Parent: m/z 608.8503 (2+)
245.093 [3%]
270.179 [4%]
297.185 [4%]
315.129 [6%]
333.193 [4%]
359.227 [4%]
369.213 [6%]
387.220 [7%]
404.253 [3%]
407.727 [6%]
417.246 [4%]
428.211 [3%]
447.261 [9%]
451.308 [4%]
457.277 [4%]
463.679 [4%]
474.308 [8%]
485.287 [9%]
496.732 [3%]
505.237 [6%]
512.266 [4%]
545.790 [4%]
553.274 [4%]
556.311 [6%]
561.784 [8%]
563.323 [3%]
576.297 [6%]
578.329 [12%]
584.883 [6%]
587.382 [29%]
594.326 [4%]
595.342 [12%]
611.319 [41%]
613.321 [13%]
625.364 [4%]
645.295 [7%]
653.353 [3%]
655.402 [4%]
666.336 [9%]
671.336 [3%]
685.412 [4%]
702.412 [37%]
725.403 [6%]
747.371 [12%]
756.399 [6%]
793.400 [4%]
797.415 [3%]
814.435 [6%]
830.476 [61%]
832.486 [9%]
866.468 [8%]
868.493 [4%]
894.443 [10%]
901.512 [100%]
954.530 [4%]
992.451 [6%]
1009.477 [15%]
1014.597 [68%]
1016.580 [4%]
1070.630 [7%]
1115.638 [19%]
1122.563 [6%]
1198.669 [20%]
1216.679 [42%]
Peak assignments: 474.31 y4+, 587.38 y5+, 702.41 y6+, 830.48 y7+, 901.51 y8+, 1014.60 y9+, 1115.64 y10+, 387.22 b4+, 457.28 y4-NH3+, 369.21 b4-H2O+, 359.23 a4+, 315.13 int. AQD, 428.21 int. LAQD
Match: TTLAQDIK[+57.0215]AAK (confidence 70%)

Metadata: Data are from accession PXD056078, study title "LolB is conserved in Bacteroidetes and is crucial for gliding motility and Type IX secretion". Sample origin: Flavobacterium johnsoniae. Protein digestion was performed with trypsin. The instrument in this experiment was timsTOF Pro.